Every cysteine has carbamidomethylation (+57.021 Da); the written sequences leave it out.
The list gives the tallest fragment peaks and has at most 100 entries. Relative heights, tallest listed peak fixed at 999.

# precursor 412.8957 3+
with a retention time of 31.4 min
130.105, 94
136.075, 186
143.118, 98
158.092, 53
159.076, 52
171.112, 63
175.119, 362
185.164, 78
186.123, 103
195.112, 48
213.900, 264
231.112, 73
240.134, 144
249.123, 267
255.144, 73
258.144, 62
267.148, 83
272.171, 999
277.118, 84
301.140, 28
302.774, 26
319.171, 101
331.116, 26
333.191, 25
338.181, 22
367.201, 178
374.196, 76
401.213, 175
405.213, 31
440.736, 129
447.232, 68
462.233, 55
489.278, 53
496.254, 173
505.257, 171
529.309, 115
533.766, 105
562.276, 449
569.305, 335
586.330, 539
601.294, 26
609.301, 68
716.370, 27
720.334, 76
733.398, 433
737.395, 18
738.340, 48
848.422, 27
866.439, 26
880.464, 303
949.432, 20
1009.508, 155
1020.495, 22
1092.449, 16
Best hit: VKEFFGKEPR (prob. 99%)
PTMs: none | Molecular formula: C58H89N15O15 | Calculated monoisotopic mass: 1235.6663 Da | Precursor error: -0.8 ppm | Share of listed intensity explained: 68% | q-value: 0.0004 | Neutral mass: 1235.665 Da | Residues the ladder does not order: none
Fragment matches:
175.119	y1
272.171	y2
401.213	y3
529.309	y4
586.330	y5
733.398	y6
367.201	y6^2
880.464	y7
440.736	y7^2
1009.508	y8
505.257	y8^2
569.305	y9^2
158.092	y1-NH3
255.144	y2-NH3
716.370	y6-NH3
496.254	y8-H2O^2
186.123	int. GK
240.134	int. KE-H2O
249.123	int. EF-CO
258.144	int. KE
277.118	int. EF
333.191	int. FGK
405.213	int. KEF
462.233	int. FGKE

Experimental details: The protein sample was treated with trypsin for digestion. The instrument was Q Exactive.